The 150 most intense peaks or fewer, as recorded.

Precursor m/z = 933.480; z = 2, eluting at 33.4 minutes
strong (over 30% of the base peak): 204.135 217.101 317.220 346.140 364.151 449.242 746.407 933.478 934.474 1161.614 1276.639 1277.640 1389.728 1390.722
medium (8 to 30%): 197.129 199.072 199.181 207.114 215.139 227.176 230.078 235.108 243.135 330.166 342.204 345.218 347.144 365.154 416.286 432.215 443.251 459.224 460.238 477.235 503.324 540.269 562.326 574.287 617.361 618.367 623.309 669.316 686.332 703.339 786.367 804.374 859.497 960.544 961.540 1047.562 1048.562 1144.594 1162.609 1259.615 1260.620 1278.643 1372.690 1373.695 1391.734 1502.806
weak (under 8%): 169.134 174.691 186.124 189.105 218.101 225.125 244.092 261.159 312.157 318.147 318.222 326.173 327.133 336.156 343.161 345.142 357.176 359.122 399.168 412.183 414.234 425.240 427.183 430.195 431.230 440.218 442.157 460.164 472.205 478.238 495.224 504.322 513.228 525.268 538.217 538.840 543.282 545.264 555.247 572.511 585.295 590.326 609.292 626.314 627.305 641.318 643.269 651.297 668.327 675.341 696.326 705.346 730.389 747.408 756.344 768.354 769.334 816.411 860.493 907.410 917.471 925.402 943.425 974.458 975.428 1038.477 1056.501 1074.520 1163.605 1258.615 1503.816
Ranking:
1. FSEILDNSTIENSVIGK [confident]
Molecular formula: C81H132N20O30; Calculated mass: 1864.9418 Da; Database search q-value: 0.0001; Observed mass: 1864.945 Da
Ion assignments: [(186.124, "y2-H2O"), (197.129, "internal-TI-H2O"), (199.181, "internal-IL-CO"), (204.135, "y2"), (207.114, "a2"), (215.139, "internal-TI"), (217.101, "b2-H2O"), (218.101, "b2-H2O iso1"), (225.125, "internal-EI-H2O"), (227.176, "internal-IL"), (230.078, "internal-DN"), (235.108, "b2"), (243.135, "internal-EI"), (244.092, "internal-EN"), (312.157, "internal-SEI-H2O"), (317.220, "y3"), (318.222, "y3 iso1"), (330.166, "internal-SEI"), (336.156, "a3"), (342.204, "internal-ILD"), (343.161, "internal-LDN"), (346.140, "b3-H2O"), (347.144, "b3-H2O iso1"), (357.176, "internal-IEN"), (364.151, "b3"), (365.154, "b3 iso1"), (414.234, "internal-NSVI"), (416.286, "y4"), (430.195, "internal-LDNS"), (443.251, "internal-SEIL"), (449.242, "a4"), (459.224, "b4-H2O"), (477.235, "b4"), (478.238, "b4 iso1"), (503.324, "y5"), (504.322, "y5 iso1"), (562.326, "a5"), (590.326, "b5"), (617.361, "y6"), (618.367, "y6 iso1"), (705.346, "b6"), (746.407, "y7"), (747.408, "y7 iso1"), (859.497, "y8"), (860.493, "y8 iso1"), (933.478, "precursor++"), (960.544, "y9"), (961.540, "y9 iso1"), (1047.562, "y10"), (1048.562, "y10 iso1"), (1144.594, "y11-NH3"), (1161.614, "y11"), (1162.609, "y11 iso1"), (1163.605, "y11 iso2"), (1258.615, "y12-H2O"), (1259.615, "y12-NH3"), (1260.620, "y12-NH3 iso1"), (1276.639, "y12"), (1277.640, "y12 iso1"), (1278.643, "y12 iso2"), (1372.690, "y13-NH3"), (1373.695, "y13-NH3 iso1"), (1389.728, "y13"), (1390.722, "y13 iso1"), (1391.734, "y13 iso2"), (1502.806, "y14"), (1503.816, "y14 iso1")]

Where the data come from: Sample conditions: organism: Plasmodium falciparum; strain: NF54; extract: streptavidin pull-down of biotinylated proteins; method: nanoLC-MS/MS Orbitrap Exploris 480 DDA positive mode. Digested with trypsin. The technique used to fragment the peptides was HCD.